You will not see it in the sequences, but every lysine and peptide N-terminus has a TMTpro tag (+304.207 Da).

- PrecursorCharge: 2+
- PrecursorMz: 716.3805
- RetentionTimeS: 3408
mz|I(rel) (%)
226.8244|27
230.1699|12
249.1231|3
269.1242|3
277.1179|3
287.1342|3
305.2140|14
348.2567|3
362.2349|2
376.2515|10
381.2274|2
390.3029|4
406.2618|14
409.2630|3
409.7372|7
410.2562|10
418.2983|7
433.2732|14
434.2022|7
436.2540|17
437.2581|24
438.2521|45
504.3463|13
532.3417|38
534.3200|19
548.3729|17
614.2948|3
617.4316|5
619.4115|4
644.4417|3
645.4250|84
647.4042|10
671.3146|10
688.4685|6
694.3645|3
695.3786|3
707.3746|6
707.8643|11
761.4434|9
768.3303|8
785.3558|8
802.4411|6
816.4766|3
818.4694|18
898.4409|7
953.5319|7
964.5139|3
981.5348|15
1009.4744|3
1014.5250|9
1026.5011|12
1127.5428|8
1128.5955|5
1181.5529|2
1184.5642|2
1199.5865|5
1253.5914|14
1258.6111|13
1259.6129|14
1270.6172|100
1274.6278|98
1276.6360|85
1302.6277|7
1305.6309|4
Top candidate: TQINGYFER
Probability: 99%
Calculated mass: 1430.7479 Da | Matched intensity: 21% | Bond coverage: 7 of 8 | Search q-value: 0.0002 | Source protein: Transcriptional regulator, MarR family (Bd0646, Q6MQ39) | Position in protein: 160-168 | Species: Bdellovibrio bacteriovorus | Observed mass: 1430.746 Da | Residues the ladder does not order: E8-R9
Peaks accounted for: 534.32 b2, 818.47 b5, 981.53 b6, 305.21 whole tag, 406.26 b1, 1026.50 y8, 707.86 prec-NH3++, 647.40 b3, 671.31 y5, 761.44 b4, 768.33 y6-NH3, 785.36 y6, 898.44 y7, 434.20 y3-NH3, 953.53 a6, 707.37 prec-H2O++, 1128.60 b7, 619.41 a3, 1009.47 y8-NH3, 287.13 y2-NH3, 964.51 b6-NH3, 614.29 y4

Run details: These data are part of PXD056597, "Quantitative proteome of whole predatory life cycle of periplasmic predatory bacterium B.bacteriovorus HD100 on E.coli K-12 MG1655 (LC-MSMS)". organism=Bdellovibrio bacteriovorus HD100. Conditions of this sample: strain: HD100 and K-12 MG1655; material: cell pellet; genotype: wild type; medium: Ca/HEPES buffer. Proteins were subjected to digestion with trypsin. Source instrument: Orbitrap Fusion Lumos.